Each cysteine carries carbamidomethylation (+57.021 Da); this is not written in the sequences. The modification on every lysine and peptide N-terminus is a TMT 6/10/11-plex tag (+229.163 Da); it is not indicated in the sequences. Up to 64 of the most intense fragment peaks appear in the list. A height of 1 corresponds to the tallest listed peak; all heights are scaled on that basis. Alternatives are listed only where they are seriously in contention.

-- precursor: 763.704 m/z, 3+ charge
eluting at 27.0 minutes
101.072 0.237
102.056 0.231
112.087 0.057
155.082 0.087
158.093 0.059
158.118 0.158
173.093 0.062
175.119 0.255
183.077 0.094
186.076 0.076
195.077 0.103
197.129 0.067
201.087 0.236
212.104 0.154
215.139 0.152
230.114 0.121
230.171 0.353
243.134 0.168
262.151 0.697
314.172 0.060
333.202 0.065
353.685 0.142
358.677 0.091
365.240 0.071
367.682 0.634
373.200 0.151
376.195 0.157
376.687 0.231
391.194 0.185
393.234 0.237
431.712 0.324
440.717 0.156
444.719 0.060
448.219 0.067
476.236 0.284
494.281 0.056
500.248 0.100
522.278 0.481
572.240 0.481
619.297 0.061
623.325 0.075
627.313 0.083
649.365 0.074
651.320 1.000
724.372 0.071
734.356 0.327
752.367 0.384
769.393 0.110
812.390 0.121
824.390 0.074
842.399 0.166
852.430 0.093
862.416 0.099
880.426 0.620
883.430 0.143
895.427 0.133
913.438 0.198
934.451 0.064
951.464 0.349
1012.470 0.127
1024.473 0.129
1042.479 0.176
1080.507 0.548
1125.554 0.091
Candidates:
  YEETQAELESCQKES | 0.55
  YEETQAELECSQKES | 0.45
These differ by one swap of neighbours.
Observed mass: 2288.090 Da
Fragment matches (top candidate): 651.320 -> b3+, 880.426 -> b5+, 1080.507 -> b7+, 522.278 -> b2+, 752.367 -> b4+, 230.171 -> whole tag, 951.464 -> b6+, 734.356 -> b4-H2O+, 101.072 -> Q immonium, 393.234 -> b1+, 102.056 -> E immonium, 862.416 -> b5-H2O+, 852.430 -> a5+, 623.325 -> a3+, 724.372 -> a4+, 365.240 -> a1+, 314.172 -> int AEL, 494.281 -> a2+

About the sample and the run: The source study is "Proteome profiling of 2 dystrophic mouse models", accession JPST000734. The specimen is from Mus musculus. The sample: strain: C57BL/6 background; material: tibialis anterior muscle; health: mixed: healthy and Duchenne muscular dystrophy models; multiplexed genotypes: wild type, mdx, mdx52 (3 mice each); fraction: IEF fraction 36. The protease here was trypsin. Measured on Q Exactive (HCD).